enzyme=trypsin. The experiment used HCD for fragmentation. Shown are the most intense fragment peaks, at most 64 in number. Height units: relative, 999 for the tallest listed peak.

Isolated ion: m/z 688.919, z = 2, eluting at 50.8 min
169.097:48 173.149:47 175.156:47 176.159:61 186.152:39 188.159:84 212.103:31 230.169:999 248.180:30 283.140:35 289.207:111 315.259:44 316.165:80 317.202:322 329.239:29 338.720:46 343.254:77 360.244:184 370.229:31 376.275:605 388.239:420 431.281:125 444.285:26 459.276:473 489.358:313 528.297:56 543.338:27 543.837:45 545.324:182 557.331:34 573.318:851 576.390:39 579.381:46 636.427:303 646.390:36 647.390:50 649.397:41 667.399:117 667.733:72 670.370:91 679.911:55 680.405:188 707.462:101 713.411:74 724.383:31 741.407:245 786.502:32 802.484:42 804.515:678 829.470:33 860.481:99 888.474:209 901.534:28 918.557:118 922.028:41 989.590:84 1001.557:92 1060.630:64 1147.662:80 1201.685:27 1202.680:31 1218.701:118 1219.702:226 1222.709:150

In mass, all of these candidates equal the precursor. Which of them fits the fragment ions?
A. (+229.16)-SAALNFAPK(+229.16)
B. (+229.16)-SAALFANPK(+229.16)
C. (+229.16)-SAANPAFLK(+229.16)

Choice C, (+229.16)-SAANPAFLK(+229.16). Per candidate, the matched b and y ions number 8 for A, 8 for B and 16 for C.

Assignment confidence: very high, 99%
Fragment ions: 169.097 internal PA | 212.103 internal NP | 230.169 tag ion | 283.140 internal ANP | 289.207 a(1) | 316.165 internal PAF | 317.202 b(1) | 360.244 a(2) | 370.229 b(2)-H2O | 376.275 y(1) | 388.239 b(2) | 431.281 a(3) | 459.276 b(3) | 489.358 y(2) | 545.324 a(4) | 573.318 b(4) | 636.427 y(3) | 670.370 b(5) | 679.911 precursor-H2O++ | 680.405 precursor-NH3++ | 707.462 y(4) | 713.411 a(6) | 724.383 b(6)-NH3 | 741.407 b(6) | 804.515 y(5) | 860.481 a(7) | 888.474 b(7) | 901.534 y(6)-NH3 | 918.557 y(6) | 989.590 y(7) | 1001.557 b(8) | 1060.630 y(8)